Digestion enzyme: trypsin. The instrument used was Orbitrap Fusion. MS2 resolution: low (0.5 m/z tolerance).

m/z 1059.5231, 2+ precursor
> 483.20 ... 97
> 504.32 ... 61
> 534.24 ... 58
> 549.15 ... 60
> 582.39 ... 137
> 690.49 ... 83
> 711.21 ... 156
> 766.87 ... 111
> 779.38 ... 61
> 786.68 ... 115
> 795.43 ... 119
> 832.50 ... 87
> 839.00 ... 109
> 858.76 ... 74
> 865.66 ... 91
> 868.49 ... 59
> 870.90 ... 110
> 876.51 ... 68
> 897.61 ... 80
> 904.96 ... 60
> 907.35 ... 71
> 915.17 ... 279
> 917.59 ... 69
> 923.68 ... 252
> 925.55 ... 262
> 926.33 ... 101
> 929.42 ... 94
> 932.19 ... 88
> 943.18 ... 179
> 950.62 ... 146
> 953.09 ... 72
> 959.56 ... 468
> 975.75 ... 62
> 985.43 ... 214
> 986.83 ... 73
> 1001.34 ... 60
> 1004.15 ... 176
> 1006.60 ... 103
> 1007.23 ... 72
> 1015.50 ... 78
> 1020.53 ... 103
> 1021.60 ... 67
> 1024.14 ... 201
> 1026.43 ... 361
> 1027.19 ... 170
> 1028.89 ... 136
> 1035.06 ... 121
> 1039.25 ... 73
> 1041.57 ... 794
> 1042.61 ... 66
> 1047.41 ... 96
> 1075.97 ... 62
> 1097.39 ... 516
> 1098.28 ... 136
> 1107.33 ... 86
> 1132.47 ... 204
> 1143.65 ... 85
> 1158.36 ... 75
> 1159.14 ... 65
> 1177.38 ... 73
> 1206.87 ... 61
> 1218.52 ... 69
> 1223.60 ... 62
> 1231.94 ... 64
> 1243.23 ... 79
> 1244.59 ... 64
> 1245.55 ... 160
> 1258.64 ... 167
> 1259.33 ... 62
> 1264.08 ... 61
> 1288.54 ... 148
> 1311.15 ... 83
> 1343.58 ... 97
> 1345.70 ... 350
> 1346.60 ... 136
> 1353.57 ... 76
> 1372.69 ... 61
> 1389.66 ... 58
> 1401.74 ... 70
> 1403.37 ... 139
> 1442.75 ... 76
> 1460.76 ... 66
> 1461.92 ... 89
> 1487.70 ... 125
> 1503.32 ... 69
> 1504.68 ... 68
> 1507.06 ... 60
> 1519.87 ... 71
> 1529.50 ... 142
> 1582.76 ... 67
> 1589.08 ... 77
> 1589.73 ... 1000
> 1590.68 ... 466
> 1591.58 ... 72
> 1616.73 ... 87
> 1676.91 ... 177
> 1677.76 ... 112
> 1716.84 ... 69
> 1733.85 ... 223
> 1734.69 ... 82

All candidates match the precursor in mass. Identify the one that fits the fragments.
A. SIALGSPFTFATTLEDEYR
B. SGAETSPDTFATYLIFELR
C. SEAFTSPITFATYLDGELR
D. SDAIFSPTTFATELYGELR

A

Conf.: 99%
Peak labels: 582.39 [y4], 711.21 [y5], 925.55 [y7], 1026.43 [y8], 1097.39 [y9], 1244.59 [y10], 1345.70 [y11], 1589.73 [y13], 795.43 [y13^2], 1676.91 [y14], 839.00 [y14^2], 1733.85 [y15], 959.56 [y17^2], 907.35 [y7-18], 1716.84 [y15-17], 1389.66 [b14-18], 1098.28 [y9 13C], 1346.60 [y11 13C], 1590.68 [y13 13C], 1677.76 [y14 13C], 1734.69 [y15 13C]